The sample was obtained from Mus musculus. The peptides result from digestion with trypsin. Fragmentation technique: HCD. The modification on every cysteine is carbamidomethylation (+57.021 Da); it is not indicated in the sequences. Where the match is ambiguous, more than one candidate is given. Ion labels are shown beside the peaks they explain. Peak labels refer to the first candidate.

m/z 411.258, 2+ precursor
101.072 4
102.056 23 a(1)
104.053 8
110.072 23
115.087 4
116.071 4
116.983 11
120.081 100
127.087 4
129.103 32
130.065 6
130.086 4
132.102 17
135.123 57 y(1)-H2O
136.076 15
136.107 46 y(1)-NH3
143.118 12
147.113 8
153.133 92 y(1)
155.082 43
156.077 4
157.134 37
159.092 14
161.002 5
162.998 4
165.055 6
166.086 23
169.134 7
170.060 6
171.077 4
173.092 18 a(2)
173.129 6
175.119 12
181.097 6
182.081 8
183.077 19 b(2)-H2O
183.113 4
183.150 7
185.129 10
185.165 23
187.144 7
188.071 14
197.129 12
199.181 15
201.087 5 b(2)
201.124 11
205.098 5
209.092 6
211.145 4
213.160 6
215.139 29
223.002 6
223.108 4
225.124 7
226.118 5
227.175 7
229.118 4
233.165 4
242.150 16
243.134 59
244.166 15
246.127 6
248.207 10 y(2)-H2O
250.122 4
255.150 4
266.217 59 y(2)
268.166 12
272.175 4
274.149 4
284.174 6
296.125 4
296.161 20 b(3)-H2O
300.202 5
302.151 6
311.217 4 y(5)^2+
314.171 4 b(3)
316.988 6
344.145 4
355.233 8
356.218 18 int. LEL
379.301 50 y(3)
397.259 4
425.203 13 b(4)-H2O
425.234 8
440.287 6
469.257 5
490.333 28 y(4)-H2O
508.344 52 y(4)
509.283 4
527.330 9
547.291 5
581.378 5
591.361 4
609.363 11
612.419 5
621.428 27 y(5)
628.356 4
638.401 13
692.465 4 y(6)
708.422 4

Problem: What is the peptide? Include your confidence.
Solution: EALELLK(+6.02)
ID confidence: 85%
Other contenders: EALELIK(+6.02) (confidence 10%)
The sequence fits with Ile and with Leu.

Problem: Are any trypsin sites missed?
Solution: No missed cleavages.